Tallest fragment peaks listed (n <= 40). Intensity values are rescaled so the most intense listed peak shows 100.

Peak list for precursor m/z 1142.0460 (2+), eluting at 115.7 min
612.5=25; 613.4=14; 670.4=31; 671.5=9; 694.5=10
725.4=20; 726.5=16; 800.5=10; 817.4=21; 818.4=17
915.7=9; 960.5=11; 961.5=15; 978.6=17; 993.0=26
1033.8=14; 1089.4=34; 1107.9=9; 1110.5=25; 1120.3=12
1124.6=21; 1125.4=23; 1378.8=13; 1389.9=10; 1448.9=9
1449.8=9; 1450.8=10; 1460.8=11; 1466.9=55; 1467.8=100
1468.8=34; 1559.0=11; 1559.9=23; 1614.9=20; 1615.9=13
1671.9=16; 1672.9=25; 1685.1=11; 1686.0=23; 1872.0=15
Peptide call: [Carbamidomethyl]-LELWAM[Oxidation]PTEDEAVISTYNK
Confidence: 0.35
Observed mass: 2282.077 Da
Ions assigned:
y5: 612.5
y6 +I: 725.4
y13: 1466.9
y15 +AM[Oxidation]: 1685.1
b5: 670.4
b6 +M[Oxidation]: 817.4
b13: 1559.0
b14 +I: 1671.9
y13-17: 1449.8
b5 isotope: 671.5
y13-17 isotope: 1450.8

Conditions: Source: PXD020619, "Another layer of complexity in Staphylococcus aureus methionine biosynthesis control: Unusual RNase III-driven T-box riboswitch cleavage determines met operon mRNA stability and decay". The analysed material came from Staphylococcus aureus subsp. aureus str. Newman. Sample conditions: strain: Newman; material: cells; medium: chemically defined medium without methionine; treatment: methionine addition after methionine deprivation; dose: 10 mM methionine; time: 60 min after methionine addition; method: Orbitrap Elite, label-free. The protein sample was treated with trypsin for digestion. Note that fragmentation was by CID. Fragments were measured at unit resolution, so match them within 0.5 m/z.